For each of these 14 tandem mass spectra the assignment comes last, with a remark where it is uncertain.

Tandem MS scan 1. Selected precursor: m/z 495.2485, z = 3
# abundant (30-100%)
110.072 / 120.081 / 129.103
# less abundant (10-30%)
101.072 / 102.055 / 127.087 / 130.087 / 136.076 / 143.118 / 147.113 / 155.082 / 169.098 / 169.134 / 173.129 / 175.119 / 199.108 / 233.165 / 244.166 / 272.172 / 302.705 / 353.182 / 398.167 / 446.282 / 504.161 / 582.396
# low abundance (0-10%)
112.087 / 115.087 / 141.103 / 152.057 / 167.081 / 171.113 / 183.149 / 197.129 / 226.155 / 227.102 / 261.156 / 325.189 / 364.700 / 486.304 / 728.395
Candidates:
  HAS[Phospho]GAPATEPPLKK (55%)
Assignments:
ion	m/z
y1-18	129.103
imm H	110.072
y1	147.113
y1-17	130.087
b5	504.161
y5	582.396
imm E	102.055

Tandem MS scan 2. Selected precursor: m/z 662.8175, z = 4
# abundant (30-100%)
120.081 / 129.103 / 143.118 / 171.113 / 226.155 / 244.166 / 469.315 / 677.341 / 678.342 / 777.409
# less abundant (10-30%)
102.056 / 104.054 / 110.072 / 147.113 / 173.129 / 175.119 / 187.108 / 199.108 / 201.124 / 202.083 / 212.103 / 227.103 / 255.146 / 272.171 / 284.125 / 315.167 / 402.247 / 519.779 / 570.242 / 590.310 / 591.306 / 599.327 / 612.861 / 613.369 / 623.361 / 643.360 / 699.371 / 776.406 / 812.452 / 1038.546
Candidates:
  VANS[Phospho]IVSKEPADMSTPELDDPKPK (25%)
  VANSIVSKEPADMST[Phospho]PELDDPKPK (25%)
  VANSIVS[Phospho]KEPADMSTPELDDPKPK (20%)
  VANSIVSKEPADMS[Phospho]TPELDDPKPK (20%)
The peaks do not settle the modification site.
Organism: Neurospora crassa
Assignments for the leading candidate:
ion	m/z
y2	244.166
y4	469.315
y1-18	129.103
y2-18	226.155
a2	143.118
b2	171.113
int PAD	284.125
y9^2	519.779
y6	699.371
y7	812.452
y9	1038.546
imm M	104.054
y1	147.113
imm E	102.056
int PELDD	570.242

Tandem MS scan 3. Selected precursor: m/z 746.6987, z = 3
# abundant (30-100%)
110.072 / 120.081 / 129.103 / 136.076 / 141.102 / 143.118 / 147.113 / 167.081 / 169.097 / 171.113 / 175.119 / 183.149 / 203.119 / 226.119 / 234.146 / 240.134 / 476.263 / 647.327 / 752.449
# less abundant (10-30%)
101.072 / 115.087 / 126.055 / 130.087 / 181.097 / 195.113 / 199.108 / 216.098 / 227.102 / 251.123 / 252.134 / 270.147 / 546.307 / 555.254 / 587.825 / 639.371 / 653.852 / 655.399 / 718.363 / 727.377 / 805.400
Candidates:
  QRDIVDGKDS[Phospho]QILANGVDSK (55%)
Assignments:
ion	m/z
y1-18	129.103
y1	147.113
y2	234.146
y1-17	130.087
b6	727.377
a1	101.072

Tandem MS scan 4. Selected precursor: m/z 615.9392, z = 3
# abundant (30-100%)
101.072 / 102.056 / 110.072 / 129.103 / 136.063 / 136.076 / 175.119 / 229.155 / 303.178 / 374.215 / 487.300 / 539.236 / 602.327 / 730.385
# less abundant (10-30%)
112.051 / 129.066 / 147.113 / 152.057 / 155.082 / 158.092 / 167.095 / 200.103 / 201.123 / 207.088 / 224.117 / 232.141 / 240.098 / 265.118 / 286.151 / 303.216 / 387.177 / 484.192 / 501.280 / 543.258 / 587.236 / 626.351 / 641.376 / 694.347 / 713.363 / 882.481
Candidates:
  EYKS[Phospho]AEEAQQDLAAGR (75%)
  EY[Phospho]KSAEEAQQDLAAGR (15%)
The peaks do not settle the modification site.
Organism: Neurospora crassa
Assignments for the leading candidate:
ion	m/z
y4	374.215
y5	487.300
y1	175.119
y6	602.327
y7	730.385
a1	102.056
imm Y	136.076
imm Q	101.072
y3	303.178
int AG	129.066
int AQ	200.103
y7-17	713.363
y2	232.141
y3-17	286.151
y1-17	158.092
a2	265.118

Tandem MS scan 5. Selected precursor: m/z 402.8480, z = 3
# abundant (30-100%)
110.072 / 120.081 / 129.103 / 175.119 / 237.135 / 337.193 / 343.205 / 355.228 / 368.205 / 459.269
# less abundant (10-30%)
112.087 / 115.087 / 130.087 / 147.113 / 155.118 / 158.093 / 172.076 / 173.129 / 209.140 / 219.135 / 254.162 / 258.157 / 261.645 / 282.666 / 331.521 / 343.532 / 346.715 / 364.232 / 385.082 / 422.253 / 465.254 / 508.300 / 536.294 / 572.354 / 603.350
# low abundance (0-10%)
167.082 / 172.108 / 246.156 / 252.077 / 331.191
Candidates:
  HVPS[Phospho]FTDPAR (45%)
  HVPSFT[Phospho]DPAR (40%)
The peaks do not settle the modification site.
Organism: Neurospora crassa
Assignments for the leading candidate:
ion	m/z
y1	175.119
y3	343.205
imm H	110.072
imm F	120.081
b2	237.135
a2	209.140
y1-17	158.093
imm R-17	112.087
y3^2	172.108
y2	246.156

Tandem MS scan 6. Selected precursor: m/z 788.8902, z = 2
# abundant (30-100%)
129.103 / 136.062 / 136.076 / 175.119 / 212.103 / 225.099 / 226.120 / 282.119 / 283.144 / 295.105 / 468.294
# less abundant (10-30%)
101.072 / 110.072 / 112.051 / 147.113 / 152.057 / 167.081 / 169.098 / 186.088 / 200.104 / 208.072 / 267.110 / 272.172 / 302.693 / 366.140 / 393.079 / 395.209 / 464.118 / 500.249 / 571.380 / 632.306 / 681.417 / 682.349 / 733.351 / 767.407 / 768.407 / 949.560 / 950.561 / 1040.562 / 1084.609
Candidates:
  SHGITTGNAS[Phospho]PTLIK (60%)
  SHGIT[Phospho]TGNASPTLIK (15%)
  SHGITT[Phospho]GNASPTLIK (10%)
The peaks do not settle the modification site.
Organism: Neurospora crassa
Assignments for the leading candidate:
ion	m/z
b2	225.099
b3	282.119
y1-18	129.103
y1	147.113
imm H	110.072
y5	571.380
y11-98	1084.609
b4	395.209

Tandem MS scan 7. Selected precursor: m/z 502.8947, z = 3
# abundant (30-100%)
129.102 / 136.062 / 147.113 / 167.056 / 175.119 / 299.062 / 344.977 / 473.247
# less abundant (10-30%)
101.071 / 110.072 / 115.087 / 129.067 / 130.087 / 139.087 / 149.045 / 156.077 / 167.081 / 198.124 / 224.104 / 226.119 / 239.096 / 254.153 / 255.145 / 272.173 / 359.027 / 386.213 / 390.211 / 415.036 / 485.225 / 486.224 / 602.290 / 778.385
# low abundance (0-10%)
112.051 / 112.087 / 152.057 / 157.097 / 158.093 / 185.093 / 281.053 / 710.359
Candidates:
  GATRPSAS[Phospho]PESNPR (80%)
  GATRPS[Phospho]ASPESNPR (15%)
The peaks do not settle the modification site.
Organism: Neurospora crassa
Assignments for the leading candidate:
ion	m/z
y1	175.119
y4	473.247
a2	101.071
y5	602.290
b2	129.067
y2-17	255.145
y2	272.173
b4	386.213
y1-17	158.093
imm R-17	112.087
b8-98	710.359

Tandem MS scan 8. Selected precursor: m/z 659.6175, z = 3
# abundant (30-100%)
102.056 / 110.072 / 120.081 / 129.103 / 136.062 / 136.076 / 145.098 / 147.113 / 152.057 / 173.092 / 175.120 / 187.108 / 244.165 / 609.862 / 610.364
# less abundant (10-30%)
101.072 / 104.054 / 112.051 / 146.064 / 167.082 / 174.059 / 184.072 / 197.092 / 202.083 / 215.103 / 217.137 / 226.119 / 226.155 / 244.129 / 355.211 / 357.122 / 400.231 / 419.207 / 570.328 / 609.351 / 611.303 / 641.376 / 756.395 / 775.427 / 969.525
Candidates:
  [Acetyl]-MNSATSNFEVDATGVS[Phospho]PK (75%)
  [Acetyl]-MNSATSNFEVDAT[Phospho]GVSPK (15%)
The peaks do not settle the modification site.
Organism: Neurospora crassa
Assignments for the leading candidate:
ion	m/z
imm F	120.081
y1-18	129.103
y2	244.165
imm E	102.056
y1	147.113
b1	174.059
a1	146.064
y8-98	756.395
b3-18	357.122
imm M	104.054
y6-98	570.328
y2-18	226.155

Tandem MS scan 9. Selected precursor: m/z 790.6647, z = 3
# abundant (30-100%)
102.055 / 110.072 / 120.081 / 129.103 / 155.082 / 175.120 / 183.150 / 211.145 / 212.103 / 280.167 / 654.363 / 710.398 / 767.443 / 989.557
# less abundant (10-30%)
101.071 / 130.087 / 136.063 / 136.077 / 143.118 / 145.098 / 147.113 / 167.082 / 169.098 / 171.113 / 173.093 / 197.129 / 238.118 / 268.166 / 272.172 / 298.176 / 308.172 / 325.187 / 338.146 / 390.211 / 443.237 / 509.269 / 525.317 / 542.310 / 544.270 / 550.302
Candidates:
  DDDERS[Phospho]DFGDEEILEAHVAK (60%)
Assignments:
ion	m/z
imm F	120.081
imm H	110.072
y1-18	129.103
imm E	102.055
y7	767.443
y6	654.363
y1	147.113
y5	525.317
int AHV	308.172
y1-17	130.087
int EAH	338.146

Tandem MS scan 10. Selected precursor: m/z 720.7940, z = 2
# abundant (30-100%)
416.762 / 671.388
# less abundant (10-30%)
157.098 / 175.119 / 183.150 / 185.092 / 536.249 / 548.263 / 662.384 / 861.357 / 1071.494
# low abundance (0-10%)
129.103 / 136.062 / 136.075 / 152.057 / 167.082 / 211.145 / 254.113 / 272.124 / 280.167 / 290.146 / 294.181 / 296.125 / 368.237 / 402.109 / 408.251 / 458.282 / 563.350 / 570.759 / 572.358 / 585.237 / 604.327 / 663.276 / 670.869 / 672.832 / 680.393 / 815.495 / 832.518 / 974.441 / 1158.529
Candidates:
  SPSPLS[Phospho]EDGMGGAR (99%)
Calculated mass: 1439.5752 Da
Organism: Neurospora crassa
Assignments:
ion	m/z
y1	175.119
b2	185.092
y11-98^2	536.249
a2	157.098
y6	548.263
y11-98	1071.494
y9-98	861.357
y10-98	974.441
b3	272.124
b2-18	167.082
b3-18	254.113
y12-98	1158.529
y11^2	585.237

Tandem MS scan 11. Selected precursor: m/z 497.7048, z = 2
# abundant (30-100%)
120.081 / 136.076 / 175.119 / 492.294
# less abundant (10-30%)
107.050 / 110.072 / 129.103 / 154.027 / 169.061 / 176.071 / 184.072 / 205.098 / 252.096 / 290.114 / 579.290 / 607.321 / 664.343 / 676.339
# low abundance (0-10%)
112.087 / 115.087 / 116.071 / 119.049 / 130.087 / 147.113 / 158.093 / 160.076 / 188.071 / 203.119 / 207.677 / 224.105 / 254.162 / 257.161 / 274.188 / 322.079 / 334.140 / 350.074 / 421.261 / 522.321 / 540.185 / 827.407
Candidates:
  S[Phospho]YGDAFVR (99%)
Calculated mass: 993.3957 Da
Organism: Neurospora crassa
Assignments:
ion	m/z
imm F	120.081
imm Y	136.076
y1	175.119
y4	492.294
b3-98	290.114
y5	607.321
y6	664.343
y3	421.261
y1-17	158.093
y2-17	257.161
imm R-17	112.087
y2	274.188
int DAF	334.140
y7	827.407

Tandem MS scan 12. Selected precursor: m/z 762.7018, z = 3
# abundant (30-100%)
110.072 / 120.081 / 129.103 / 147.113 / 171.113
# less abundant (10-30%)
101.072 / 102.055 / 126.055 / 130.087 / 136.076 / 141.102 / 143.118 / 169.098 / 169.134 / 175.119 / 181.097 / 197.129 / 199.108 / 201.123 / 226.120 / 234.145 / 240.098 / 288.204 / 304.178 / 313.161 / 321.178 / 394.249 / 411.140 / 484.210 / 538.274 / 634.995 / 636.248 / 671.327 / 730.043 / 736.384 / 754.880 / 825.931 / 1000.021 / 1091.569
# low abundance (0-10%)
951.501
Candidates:
  SRS[Phospho]PQPPHVEPDRTSTLSSK (70%)
  S[Phospho]RSPQPPHVEPDRTSTLSSK (20%)
The peaks do not settle the modification site.
Organism: Neurospora crassa
Assignments for the leading candidate:
ion	m/z
y1-18	129.103
imm H	110.072
y1	147.113
b3-98	313.161
y1-17	130.087
p-98^3	730.043
y15^2	825.931
b5	636.248
y2	234.145
b3	411.140
y10	1091.569
imm Q	101.072
b8^2	484.210
imm E	102.055
y3	321.178
b5-98	538.274

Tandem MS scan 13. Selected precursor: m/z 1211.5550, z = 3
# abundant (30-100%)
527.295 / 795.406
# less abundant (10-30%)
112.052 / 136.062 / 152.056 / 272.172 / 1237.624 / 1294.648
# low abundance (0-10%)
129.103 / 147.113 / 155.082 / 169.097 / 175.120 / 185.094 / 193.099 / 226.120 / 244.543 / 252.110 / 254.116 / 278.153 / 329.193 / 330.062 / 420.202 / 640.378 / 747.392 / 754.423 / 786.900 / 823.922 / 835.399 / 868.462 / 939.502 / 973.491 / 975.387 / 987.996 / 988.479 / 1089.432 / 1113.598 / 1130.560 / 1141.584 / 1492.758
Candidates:
  HNSVTGNNANGPAASVS[Phospho]PSSGGPPTGPSNANNIPTGPR (30%)
  HNS[Phospho]VTGNNANGPAASVSPSSGGPPTGPSNANNIPTGPR (30%)
  HNSVT[Phospho]GNNANGPAASVSPSSGGPPTGPSNANNIPTGPR (15%)
  HNSVTGNNANGPAAS[Phospho]VSPSSGGPPTGPSNANNIPTGPR (10%)
The peaks do not settle the modification site.
Organism: Neurospora crassa
Assignments for the leading candidate:
ion	m/z
y5	527.295
y16^2	795.406
y12	1237.624
y2	272.172
y13	1294.648
b4-18	420.202
y1	175.120
b2	252.110
y15	1492.758
y6	640.378
int PA	169.097
y3	329.193
y9	939.502
y16-17^2	786.900
y8	868.462
y7	754.423
y21^2	987.996
int GPA	226.120
y17^2	823.922
int PS	185.094
int GP	155.082

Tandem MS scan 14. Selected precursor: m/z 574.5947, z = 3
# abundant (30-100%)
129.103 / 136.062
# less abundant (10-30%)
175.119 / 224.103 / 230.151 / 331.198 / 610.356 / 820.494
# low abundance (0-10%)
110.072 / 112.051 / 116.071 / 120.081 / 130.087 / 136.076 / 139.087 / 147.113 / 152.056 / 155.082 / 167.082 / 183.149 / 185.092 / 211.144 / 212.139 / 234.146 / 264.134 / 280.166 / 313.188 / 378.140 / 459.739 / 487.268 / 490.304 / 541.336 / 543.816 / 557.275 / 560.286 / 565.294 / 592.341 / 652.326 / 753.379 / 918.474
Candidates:
  S[Phospho]TTSRDQLTSTTTSR (40%)
  STTS[Phospho]RDQLTSTTTSR (20%)
  ST[Phospho]TSRDQLTSTTTSR (15%)
  STT[Phospho]SRDQLTSTTTSR (10%)
The peaks do not settle the modification site.
Organism: Neurospora crassa
Assignments for the leading candidate:
ion	m/z
y1	175.119
y6	652.326
y7	753.379
y5	565.294

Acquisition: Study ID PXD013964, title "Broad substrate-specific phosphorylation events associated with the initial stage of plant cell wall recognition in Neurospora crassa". The sample is from Neurospora crassa. Protease: trypsin. What were the spectra measured on? Q Exactive.